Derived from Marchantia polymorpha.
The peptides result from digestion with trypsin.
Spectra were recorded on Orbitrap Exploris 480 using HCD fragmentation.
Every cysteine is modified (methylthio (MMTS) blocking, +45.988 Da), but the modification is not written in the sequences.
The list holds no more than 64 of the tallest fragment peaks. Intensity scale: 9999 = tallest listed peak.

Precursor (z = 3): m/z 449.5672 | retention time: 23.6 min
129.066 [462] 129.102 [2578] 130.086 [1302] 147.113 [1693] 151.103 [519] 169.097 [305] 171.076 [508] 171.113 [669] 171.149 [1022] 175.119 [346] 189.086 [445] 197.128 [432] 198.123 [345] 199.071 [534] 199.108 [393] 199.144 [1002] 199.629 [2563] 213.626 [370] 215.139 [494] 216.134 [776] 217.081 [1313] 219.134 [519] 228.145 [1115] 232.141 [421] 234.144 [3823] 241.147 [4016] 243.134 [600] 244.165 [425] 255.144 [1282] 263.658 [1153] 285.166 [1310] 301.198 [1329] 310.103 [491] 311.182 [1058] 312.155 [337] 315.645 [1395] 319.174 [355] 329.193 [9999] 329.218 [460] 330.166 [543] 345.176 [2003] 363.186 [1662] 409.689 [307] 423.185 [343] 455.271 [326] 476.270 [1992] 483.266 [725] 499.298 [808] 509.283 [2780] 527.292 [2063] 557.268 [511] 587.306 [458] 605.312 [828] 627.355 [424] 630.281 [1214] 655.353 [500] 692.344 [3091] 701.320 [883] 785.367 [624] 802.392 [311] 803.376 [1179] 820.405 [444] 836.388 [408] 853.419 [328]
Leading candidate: RATPTQSEIESK
Conf.: very high, 99%
Mods: none
Elemental formula: C55H95N17O22
Monoisotopic mass: 1345.6838 Da
Mass error: -3.0 ppm
Explained intensity: 68%
Bond coverage: 10 of 11
Neutral mass: 1345.680 Da
Order not fixed by the main ion series: R1-A2
Assigned peaks: y1+ +K 147.113 | y2+ +S 234.144 | y3+ +E 363.186 | y4+ +I 476.270 | y5+ +E 605.312 | y6+ +S 692.344 | y7+ +Q 820.405 | b2+ +RA 228.145 | b3+ +T 329.193 | b4++ +P 213.626 | b5+ +T 527.292 | b6+ +Q 655.353 | y1-H2O+ 129.102 | y1-NH3+ 130.086 | y2-H2O+ 216.134 | y3-H2O+ 345.176 | y5-H2O+ 587.306 | y7-H2O+ 802.392 | y7-NH3+ 803.376 | b3-H2O+ 311.182 | b5-H2O+ 509.283 | b5-H2O++ 255.144 | b6-H2O++ 319.174 | b8-H2O+ 853.419 | a3+ 301.198 | a5+ 499.298 | a6+ 627.355 | TP-CO internal 171.113 | SE-CO internal 189.086 | SE-H2O internal 199.071 | TP internal 199.108 | EI-CO internal 215.139 | SE internal 217.081 | EI internal 243.134 | SEI-H2O internal 312.155 | SEI internal 330.166